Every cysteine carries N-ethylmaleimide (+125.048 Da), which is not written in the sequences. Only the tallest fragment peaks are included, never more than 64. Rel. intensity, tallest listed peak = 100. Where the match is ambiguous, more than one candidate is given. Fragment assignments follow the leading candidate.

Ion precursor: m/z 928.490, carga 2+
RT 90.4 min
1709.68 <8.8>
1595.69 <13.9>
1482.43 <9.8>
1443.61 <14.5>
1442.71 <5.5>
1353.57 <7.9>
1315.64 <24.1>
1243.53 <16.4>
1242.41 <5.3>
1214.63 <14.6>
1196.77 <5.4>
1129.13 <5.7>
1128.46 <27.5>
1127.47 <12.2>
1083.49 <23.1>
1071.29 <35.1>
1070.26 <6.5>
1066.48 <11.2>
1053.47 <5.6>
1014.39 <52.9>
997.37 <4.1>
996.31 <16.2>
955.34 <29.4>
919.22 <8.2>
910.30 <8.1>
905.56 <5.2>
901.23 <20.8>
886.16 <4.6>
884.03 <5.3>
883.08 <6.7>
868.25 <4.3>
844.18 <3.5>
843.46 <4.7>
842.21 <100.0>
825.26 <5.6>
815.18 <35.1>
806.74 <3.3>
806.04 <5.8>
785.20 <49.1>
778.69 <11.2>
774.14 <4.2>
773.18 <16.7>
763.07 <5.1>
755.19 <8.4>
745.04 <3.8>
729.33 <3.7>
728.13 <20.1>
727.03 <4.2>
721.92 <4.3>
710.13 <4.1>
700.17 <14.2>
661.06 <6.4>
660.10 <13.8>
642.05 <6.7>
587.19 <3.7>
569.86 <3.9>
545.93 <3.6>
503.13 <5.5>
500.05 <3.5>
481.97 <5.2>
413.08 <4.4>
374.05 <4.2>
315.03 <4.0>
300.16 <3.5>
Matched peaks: 374.05 y3, 413.08 b3, 503.13 y4, 642.05 b5, 710.13 y6-H2O, 728.13 y6, 729.33 y6 iso1, 755.19 b6-H2O, 773.18 b6, 774.14 b6 iso1, 785.20 y7, 815.18 y14++, 825.26 y8-NH3, 842.21 y8, 883.08 b7-H2O, 901.23 b7, 919.22 precursor-H2O++, 955.34 y9, 996.31 b8-H2O, 1014.39 b8, 1053.47 b9-H2O, 1066.48 y10-NH3, 1071.29 b9, 1083.49 y10, 1128.46 b10, 1214.63 y11, 1315.64 y12, 1353.57 b12, 1443.61 y13, 1482.43 b13, 1595.69 b14, 1709.68 b15
Assignment: LLWQTMQIGGPQELNK (0.99)
Formula: C83H134N22O24S
Share of listed intensity explained: 75%
Backbone bonds with an ion: 13 of 15
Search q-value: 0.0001
Observed mass: 1854.965 Da

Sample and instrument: The digesting enzyme was trypsin. Instrument: Orbitrap Fusion Lumos (fragmentation by CID). Fragment masses are of low resolution, good to about 0.5 m/z.